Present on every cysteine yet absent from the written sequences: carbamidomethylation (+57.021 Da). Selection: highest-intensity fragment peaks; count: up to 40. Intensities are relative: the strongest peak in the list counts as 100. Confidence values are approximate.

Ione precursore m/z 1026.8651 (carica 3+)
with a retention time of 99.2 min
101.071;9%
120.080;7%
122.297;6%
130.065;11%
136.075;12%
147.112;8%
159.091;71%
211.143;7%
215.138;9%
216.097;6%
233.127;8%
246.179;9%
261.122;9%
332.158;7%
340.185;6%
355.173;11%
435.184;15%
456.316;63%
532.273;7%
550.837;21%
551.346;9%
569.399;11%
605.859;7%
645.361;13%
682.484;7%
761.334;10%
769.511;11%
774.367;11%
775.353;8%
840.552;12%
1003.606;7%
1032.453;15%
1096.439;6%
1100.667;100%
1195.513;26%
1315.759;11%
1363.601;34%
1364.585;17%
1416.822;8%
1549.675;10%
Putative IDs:
1. VGYDPELEEYPAWLTSQPYASLLPLVK (99%)
Elemental formula: C146H216N30O43 | Calculated mass: 3077.5638 Da | Precursor mass error: +3.2 ppm | Matched intensity: 90% | Cleavages seen: 17 of 26 | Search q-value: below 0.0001
Assignments: y10 at 1100.667; W immonium at 159.091; y4 at 456.316; b12 at 1363.601; b10 at 1195.513; y10^2 at 550.837; b9 at 1032.453; b4 at 435.184; PYASLL internal at 645.361; y8 at 840.552; Y immonium at 136.075; y12 at 1315.759; b7 at 774.367; y5 at 569.399; y7 at 769.511; PAW internal at 355.173; PELEEY internal at 761.334; b13 at 1549.675; YP internal at 261.122; LT internal at 215.138; y2 at 246.179; Q immonium at 101.071; y13 at 1416.822; YP-28 internal at 233.127; y1 at 147.112; YPA internal at 332.158; LP internal at 211.143; y9 at 1003.606; y6 at 682.484; y11-18^2 at 605.859; PYASL internal at 532.273; PEL internal at 340.185; SQ internal at 216.097

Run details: Organism: Marchantia polymorpha. Proteolysis was carried out with trypsin. For these measurements the instrument was Q Exactive Plus and fragmentation was done by HCD.